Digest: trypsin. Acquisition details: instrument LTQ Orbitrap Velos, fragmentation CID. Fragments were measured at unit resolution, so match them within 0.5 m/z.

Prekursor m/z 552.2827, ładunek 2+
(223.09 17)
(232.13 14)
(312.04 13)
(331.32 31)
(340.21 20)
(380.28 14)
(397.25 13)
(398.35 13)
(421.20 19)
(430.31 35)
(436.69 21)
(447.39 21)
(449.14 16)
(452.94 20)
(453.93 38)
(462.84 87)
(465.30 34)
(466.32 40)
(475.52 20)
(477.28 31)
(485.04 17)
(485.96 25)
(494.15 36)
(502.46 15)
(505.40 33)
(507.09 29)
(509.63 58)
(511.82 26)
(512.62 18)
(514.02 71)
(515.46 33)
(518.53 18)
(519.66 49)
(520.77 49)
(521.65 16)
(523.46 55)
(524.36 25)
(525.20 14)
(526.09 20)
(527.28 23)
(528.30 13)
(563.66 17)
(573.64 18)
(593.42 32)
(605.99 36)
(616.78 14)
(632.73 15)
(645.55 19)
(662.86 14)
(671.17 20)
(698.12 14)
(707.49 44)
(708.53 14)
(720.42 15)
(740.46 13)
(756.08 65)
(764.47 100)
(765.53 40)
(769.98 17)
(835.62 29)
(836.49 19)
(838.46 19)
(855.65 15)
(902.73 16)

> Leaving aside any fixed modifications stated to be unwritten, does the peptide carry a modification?
Negative.

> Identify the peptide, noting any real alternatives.
GPNAGNYVVGR (secure)

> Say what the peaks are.
mz,ion
232.13,y2
331.32,y3
430.31,y4
593.42,y5
707.49,y6
764.47,y7
835.62,y8
475.52,y9^2+
340.21,b4
397.25,b5
380.28,b5-17
708.53,y6 isotope
765.53,y7 isotope
836.49,y8 isotope

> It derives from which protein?
5'-nucleotidase SurE (surE, A0A8T5CGC0), residues 100 to 110.

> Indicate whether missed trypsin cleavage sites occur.
Missed sites: 0.

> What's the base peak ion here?
m/z 764.47, ion y7, the last 7 residues (GNYVVGR), charge 1+.

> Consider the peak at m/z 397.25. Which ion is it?
Peak m/z 397.25 -> b5: the first 5 residues (GPNAG), charge 1+.